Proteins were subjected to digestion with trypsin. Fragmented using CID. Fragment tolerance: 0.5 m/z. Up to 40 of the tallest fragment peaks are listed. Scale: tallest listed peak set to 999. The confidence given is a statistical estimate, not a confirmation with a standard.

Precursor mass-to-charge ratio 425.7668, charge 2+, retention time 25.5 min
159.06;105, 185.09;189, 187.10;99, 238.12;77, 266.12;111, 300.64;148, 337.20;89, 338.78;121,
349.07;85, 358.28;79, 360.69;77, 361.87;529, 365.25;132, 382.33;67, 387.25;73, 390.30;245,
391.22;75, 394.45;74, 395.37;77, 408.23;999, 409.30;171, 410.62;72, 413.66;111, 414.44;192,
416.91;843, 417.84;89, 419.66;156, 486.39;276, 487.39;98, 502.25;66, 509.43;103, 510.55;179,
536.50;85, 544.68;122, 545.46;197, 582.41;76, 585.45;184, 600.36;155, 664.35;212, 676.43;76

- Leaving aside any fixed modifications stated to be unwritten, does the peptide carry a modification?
  None.

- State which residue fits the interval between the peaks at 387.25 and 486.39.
  Subtraction gives 99.14, which matches the residue mass of valine (V) (99.07).

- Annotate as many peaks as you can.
  387.25 -> y3 +VIR | 486.39 -> y4 +V | 585.45 -> y5 +V | 361.87 -> y6++ +H | 390.30 -> y7++ +G | 266.12 -> b3 +AGH | 365.25 -> b4 +V | 676.43 -> b7 +VVI | 545.46 -> b6-H2O | 238.12 -> a3 | 416.91 -> parent-H2O++ | 487.39 -> y4 isotope

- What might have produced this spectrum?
  AGHVVVIR (99%)

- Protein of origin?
  Dihydroxy-acid dehydratase (ilvD, A6QIQ0), residues 427 to 434.

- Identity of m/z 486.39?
  That peak, m/z 486.39, is y4: the last 4 residues (VVIR), charge 1+.